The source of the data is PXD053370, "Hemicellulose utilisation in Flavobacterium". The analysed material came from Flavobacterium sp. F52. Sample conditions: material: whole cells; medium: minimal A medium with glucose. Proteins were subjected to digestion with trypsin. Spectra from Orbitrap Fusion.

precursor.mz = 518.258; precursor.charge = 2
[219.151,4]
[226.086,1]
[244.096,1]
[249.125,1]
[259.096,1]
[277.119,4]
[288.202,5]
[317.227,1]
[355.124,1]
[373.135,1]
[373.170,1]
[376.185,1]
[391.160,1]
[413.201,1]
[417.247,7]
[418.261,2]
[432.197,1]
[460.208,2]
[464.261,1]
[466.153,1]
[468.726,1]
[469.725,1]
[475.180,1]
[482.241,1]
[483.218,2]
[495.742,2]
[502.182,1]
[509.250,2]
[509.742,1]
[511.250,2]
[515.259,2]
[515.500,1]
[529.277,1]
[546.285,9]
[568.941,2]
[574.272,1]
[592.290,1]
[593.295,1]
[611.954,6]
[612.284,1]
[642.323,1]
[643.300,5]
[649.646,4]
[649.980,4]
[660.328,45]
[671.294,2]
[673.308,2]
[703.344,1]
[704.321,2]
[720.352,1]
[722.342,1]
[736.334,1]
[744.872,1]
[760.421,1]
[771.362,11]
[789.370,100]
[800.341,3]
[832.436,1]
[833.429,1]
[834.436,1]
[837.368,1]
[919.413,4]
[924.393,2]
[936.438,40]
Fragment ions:
- 219.15: a2
- 277.12: internal-FE
- 288.20: y2
- 355.12: internal-ENE-H2O
- 373.14: internal-ENE
- 376.19: b3
- 391.16: internal-FEN
- 417.25: y3
- 460.21: y7-NH3(2+)
- 468.73: y7(2+)
- 509.25: precursor-H2O(2+)
- 509.74: precursor-NH3(2+)
- 546.29: y4
- 642.32: y5-H2O
- 643.30: y5-NH3
- 660.33: y5
- 771.36: y6-H2O
- 789.37: y6
- 919.41: y7-NH3
- 936.44: y7
Candidate: VFENEEIR
Estimated probability: 99%
Mods: none | Elemental formula: C45H70N12O16 | Explained intensity: 77% | Backbone bonds with an ion: 6 of 7 | Neutral mass: 1034.501 Da | Order not shown by the fragments: I7-R8